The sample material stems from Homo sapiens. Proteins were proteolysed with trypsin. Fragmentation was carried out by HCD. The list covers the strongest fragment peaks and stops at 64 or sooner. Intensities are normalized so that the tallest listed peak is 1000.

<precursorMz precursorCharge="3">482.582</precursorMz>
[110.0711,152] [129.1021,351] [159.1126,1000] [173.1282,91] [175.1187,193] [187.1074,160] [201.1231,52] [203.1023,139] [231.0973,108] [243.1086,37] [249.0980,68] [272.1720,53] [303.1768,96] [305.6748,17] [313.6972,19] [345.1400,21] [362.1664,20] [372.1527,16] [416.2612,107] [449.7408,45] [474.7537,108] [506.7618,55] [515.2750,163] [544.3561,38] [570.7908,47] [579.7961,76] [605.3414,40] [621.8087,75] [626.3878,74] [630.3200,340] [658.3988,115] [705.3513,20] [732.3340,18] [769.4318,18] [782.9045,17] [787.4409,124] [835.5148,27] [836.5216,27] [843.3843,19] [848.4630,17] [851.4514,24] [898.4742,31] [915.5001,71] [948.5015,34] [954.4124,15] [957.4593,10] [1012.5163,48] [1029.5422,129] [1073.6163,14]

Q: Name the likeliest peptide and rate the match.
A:
#1 SVTENQENKLQR (very high, 99%)

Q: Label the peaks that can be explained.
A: y1 at 175.1187; y2 at 303.1768; y3 at 416.2612; y4 at 544.3561; y5 at 658.3988; y6 at 787.4409; y7 at 915.5001; y8 at 1029.5422; y8^2 at 515.2750; y9^2 at 579.7961; y10^2 at 630.3200; b2 at 187.1074; y6-H2O at 769.4318; y7-NH3 at 898.4742; y7-NH3^2 at 449.7408; y8-NH3 at 1012.5163; y8-NH3^2 at 506.7618; y9-H2O^2 at 570.7908; y10-NH3^2 at 621.8087; a2 at 159.1126; internal-VT-CO at 173.1282; internal-VT at 201.1231; internal-TE-CO at 203.1023; internal-TE at 231.0973; internal-NQ at 243.1086; internal-TEN at 345.1400; internal-ENQ at 372.1527

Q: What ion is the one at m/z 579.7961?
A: The annotation at m/z 579.7961 is y9^2, which stands for the last 9 residues (ENQENKLQR), charge 2+.

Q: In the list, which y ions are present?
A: y1, y2, y3, y4, y5, y6, y7, y8, y9 and y10.

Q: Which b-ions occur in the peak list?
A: b2.

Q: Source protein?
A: Mediator of RNA polymerase II transcription subunit 17 (MED17, Q9NVC6), residues 170 to 181.